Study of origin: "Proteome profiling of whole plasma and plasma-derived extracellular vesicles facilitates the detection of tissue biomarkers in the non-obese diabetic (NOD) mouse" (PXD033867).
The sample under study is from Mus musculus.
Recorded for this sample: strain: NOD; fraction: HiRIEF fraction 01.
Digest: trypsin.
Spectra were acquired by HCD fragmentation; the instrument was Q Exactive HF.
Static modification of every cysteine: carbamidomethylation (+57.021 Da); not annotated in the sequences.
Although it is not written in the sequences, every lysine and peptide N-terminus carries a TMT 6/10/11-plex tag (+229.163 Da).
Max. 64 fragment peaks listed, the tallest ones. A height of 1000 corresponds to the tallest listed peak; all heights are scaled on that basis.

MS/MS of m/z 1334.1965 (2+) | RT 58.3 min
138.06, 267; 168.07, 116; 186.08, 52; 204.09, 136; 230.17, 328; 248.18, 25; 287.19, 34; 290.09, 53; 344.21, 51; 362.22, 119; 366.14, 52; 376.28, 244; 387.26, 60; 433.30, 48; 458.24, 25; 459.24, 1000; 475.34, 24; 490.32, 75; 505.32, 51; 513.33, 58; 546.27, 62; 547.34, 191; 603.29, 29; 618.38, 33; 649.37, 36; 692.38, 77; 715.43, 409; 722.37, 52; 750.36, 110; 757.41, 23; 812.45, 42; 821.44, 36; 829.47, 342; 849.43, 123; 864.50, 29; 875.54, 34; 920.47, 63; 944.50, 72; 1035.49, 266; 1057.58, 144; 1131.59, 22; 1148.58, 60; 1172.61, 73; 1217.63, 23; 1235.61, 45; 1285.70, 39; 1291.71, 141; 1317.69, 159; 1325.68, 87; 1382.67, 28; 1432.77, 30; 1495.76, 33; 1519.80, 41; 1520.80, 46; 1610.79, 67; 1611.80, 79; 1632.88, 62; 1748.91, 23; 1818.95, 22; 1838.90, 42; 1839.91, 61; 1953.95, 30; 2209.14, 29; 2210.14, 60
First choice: GGDSGFVADLSFLDLDNPAGNK (probable, 90%)
Elemental formula: C112[13C]8H185N27[15N]2O39 | Matched intensity: 73% | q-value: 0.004 | Protein's organism: Mus musculus
Explained peaks:
376.28: y1 +K
490.32: y2 +N
547.34: y3 +G
618.38: y4 +A
715.43: y5 +P
829.47: y6 +N
944.50: y7 +D
1057.58: y8 +L
1172.61: y9 +D
1285.70: y10 +L
1432.77: y11 +F
1519.80: y12 +S
1632.88: y13 +L
1818.95: y15 +AD
2209.14: y19
287.19: b1 +G
344.21: b2 +G
459.24: b3 +D
546.27: b4 +S
603.29: b5 +G
750.36: b6 +F
849.43: b7 +V
920.47: b8 +A
1035.49: b9 +D
1148.58: b10 +L
1235.61: b11 +S
1382.67: b12 +F
1495.76: b13 +L
1610.79: b14 +D
1838.90: b16 +LD
812.45: y6-NH3
722.37: a6
821.44: a7
1325.68: parent-NH3++
230.17: cleaved tag
1520.80: y12 13C
1611.80: b14 13C
1839.91: b16 13C
2210.14: y19 13C